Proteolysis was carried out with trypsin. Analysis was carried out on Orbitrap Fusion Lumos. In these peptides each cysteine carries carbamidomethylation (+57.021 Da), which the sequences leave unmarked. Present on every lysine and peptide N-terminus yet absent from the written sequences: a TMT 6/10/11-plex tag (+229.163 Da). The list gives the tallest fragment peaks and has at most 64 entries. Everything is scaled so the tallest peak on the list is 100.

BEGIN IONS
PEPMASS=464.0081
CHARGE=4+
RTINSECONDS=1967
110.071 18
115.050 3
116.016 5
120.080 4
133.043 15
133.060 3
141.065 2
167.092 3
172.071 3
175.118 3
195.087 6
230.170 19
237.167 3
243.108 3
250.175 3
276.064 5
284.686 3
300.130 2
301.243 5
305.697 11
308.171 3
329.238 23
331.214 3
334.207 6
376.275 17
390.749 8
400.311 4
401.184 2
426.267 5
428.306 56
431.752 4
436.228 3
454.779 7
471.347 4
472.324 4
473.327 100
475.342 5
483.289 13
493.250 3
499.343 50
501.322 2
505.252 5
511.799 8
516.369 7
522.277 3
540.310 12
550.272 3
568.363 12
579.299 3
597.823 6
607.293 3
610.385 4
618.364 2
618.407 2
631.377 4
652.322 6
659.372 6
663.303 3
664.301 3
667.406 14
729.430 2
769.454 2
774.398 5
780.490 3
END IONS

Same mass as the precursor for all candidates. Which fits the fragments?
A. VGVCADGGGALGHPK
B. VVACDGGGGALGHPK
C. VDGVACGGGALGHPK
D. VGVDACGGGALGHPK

VVACDGGGGALGHPK, option B. b and y ions matched: 14 for A, 20 for B, 14 for C and 14 for D.

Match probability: 0.99
Identified fragments:
y1 376.275
y2 473.327
y2^2 237.167
y3 610.385
y3^2 305.697
y4 667.406
y4^2 334.207
y5 780.490
y5^2 390.749
y6^2 426.267
y7^2 454.779
y8^2 483.289
y9^2 511.799
y10^2 540.310
y11^2 597.823
b1 329.238
b2 428.306
b3 499.343
b4 659.372
b5 774.398
a1 301.243
a2 400.311
a3 471.347
a4 631.377
int. GG 115.050
int. GH-CO 167.092
int. GGG 172.071
int. GH 195.087
int. GGGA 243.108
int. CD 276.064
int. LGH 308.171
imm(H) 110.071
imm(C(cam)) 133.043
intact tag 230.170